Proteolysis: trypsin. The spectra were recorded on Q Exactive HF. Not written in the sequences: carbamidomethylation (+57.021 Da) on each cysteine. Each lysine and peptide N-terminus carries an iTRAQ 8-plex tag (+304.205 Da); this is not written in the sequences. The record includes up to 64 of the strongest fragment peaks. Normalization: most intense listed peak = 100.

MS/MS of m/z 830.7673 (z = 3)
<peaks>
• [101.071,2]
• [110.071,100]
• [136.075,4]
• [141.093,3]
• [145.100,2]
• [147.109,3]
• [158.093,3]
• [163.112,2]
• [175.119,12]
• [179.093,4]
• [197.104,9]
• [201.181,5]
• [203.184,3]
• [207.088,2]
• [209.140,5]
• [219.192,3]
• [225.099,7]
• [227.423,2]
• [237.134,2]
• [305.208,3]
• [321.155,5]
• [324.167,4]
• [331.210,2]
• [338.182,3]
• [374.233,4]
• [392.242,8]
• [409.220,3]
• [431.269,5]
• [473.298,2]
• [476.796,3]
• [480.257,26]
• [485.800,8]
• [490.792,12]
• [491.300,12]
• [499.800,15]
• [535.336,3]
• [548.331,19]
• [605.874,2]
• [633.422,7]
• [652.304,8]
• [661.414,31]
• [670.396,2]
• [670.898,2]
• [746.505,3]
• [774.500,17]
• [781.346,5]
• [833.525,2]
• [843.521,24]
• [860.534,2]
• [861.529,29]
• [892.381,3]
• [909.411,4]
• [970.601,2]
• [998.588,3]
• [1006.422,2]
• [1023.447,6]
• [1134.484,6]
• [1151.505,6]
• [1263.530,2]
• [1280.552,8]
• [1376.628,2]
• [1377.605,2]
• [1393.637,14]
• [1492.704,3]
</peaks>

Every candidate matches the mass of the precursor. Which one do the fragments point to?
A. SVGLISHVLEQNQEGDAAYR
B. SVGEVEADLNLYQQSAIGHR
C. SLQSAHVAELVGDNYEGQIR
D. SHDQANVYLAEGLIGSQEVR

(A)
How many b and y ions match? 21 for A, 3 for B, 2 for C and 2 for D.

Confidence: 99%
Assignments: y1 (175.119); y2 (338.182); y3 (409.220); y4 (480.257); y6 (652.304); y7 (781.346); y8 (909.411); y9 (1023.447); y10 (1151.505); y11 (1280.552); y12 (1393.637); y13 (1492.704); b1 (392.242); b3 (548.331); b4 (661.414); b5 (774.500); b6 (861.529); b7 (998.588); b7++ (499.800); b9++ (605.874); b10++ (670.396); y1-NH3 (158.093); y2-NH3 (321.155); y8-NH3 (892.381); y9-NH3 (1006.422); y10-NH3 (1134.484); y11-NH3 (1263.530); y12-NH3 (1376.628); b2-H2O (473.298); b6-H2O (843.521); b7-H2O++ (490.792); a4 (633.422); a5 (746.505); a7 (970.601); int SH-CO (197.104); int SH-H2O (207.088); int HV-CO (209.140); int SH (225.099); int HV (237.134); int SHV (324.167); immonium Q (101.071); immonium H (110.071); immonium Y (136.075); b10++ isotope (670.898)